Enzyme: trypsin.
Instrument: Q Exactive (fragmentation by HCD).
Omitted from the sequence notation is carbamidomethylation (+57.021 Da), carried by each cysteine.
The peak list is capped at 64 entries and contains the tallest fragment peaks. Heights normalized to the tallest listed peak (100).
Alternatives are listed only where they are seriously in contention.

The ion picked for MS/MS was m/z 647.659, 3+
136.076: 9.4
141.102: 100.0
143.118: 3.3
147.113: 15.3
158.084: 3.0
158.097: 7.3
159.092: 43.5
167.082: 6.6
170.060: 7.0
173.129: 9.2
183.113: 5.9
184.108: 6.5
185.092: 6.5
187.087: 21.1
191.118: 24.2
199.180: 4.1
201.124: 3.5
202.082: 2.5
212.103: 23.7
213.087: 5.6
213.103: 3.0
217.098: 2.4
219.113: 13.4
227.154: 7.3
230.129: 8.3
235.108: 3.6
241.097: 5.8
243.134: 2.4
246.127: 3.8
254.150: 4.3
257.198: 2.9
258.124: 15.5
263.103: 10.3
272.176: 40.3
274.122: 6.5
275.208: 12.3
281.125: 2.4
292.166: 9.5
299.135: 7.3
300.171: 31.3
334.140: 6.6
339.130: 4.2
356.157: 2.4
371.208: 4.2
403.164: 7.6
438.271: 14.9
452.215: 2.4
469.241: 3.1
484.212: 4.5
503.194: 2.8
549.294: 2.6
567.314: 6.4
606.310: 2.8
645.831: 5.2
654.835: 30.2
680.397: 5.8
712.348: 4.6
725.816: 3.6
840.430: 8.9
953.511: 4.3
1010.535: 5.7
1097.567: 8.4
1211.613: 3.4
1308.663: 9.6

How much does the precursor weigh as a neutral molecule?
Taking the proton mass 1.00728 off the m/z and then multiplying by 3 gives 1939.955 Da.

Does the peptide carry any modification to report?
None.

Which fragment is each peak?
y1 = 147.113, y2 = 275.208, y3 = 438.271, y4 = 567.314, y5 = 680.397, y6 = 840.430, y7 = 953.511, y8 = 1010.535, y9 = 1097.567, y10 = 1211.613, y10++ = 606.310, y11 = 1308.663, y11++ = 654.835, y12++ = 712.348, b2 = 300.171, b3 = 371.208, y2-H2O = 257.198, y11-H2O++ = 645.831, a2 = 272.176, internal PN-CO = 184.108, internal DP-CO = 185.092, internal AF-CO = 191.118, internal NS = 202.082, internal PN = 212.103, internal DP = 213.087, internal AF = 219.113, internal WA-CO = 230.129, internal FD-CO = 235.108, internal LE = 243.134, internal LC-CO = 246.127, internal WA = 258.124, internal FD = 263.103, internal LC = 274.122, internal PNS-H2O = 281.125, internal YK = 292.166, internal PNS = 299.135, internal AFD = 334.140, internal PNSG = 356.157, internal CLE = 403.164, internal PNSGL = 469.241, immonium Y = 136.076, immonium W = 159.092

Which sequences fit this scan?
- IWAFDPNSGLCLEYKK	0.98

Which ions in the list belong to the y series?
y1, y2, y3, y4, y5, y6, y7, y8, y9, y10, y11 and y12.

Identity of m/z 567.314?
Peak at m/z 567.314, assigned y4: the last 4 residues (EYKK), charge 1+.

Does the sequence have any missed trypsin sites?
Number missed: 1, directly after K15.

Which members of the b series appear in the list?
b2 and b3.